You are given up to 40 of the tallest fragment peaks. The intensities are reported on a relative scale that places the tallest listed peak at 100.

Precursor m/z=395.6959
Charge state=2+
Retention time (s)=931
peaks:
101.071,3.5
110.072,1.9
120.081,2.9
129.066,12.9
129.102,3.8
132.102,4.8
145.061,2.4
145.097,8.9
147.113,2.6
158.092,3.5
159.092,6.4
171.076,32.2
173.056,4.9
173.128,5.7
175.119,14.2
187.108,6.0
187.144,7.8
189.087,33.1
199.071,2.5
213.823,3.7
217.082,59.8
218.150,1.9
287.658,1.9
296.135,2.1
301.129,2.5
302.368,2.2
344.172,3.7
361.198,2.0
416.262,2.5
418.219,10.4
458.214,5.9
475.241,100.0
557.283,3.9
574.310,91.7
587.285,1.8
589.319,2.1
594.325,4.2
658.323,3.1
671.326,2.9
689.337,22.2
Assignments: y1+ at 175.119, y2+ at 361.198, y3+ at 418.219, y4+ at 475.241, y5+ at 574.310, y5++ at 287.658, y6+ at 689.337, b2+ at 217.082, y1-NH3+ at 158.092, y2-NH3+ at 344.172, y4-NH3+ at 458.214, y5-NH3+ at 557.283, y6-H2O+ at 671.326, b2-H2O+ at 199.071, a2+ at 189.087, internal GGW at 301.129, W immonium at 159.092
Interpretation: TDVGGWR
Confidence in the match: 0.99
PTMs: none
Elemental formula: C34H51N11O11
Error: +0.4 ppm
Bonds covered: 6 of 6
Precursor neutral mass: 789.377 Da
Peptide ends: one end was not made by the enzyme
Stretches of unproven order: none

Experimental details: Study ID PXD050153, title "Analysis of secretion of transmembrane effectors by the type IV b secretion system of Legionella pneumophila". Source species: Legionella pneumophila. The peptides come from proteins digested with trypsin. How were the spectra acquired? On Q Exactive, using HCD.